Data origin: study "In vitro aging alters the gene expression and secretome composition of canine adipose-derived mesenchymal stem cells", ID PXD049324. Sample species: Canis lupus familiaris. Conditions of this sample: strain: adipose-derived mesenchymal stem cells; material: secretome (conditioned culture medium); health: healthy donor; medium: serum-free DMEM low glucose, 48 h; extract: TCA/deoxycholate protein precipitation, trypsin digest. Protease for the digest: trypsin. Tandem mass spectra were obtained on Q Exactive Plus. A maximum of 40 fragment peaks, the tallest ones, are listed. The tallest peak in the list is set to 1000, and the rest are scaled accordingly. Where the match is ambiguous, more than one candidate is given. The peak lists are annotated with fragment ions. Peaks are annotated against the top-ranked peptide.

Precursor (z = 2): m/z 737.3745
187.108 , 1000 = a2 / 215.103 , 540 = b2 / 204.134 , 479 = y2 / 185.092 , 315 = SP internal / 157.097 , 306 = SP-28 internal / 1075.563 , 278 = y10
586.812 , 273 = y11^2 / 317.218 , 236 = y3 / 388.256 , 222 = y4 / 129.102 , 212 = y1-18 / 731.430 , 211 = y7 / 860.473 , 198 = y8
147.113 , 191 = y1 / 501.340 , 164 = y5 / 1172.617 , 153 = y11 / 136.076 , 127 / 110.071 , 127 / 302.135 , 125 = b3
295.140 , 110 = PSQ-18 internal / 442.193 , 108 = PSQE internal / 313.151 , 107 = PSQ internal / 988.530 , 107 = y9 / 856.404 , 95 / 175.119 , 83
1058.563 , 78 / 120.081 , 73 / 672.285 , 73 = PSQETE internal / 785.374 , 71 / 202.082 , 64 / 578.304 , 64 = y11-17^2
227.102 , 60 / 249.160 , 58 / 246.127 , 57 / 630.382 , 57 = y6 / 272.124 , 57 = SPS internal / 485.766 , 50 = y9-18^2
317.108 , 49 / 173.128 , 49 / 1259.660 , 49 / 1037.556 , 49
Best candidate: DVSPSQETELALGK
How sure: 99%
Alternatives: none
Modified residues: none | Molecular formula: C62H104N16O25 | Monoisotopic mass: 1472.7359 Da | Matched intensity: 84% | Cleavages seen: 12 of 13 | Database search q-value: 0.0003 | Stretches of unproven order: D1-V2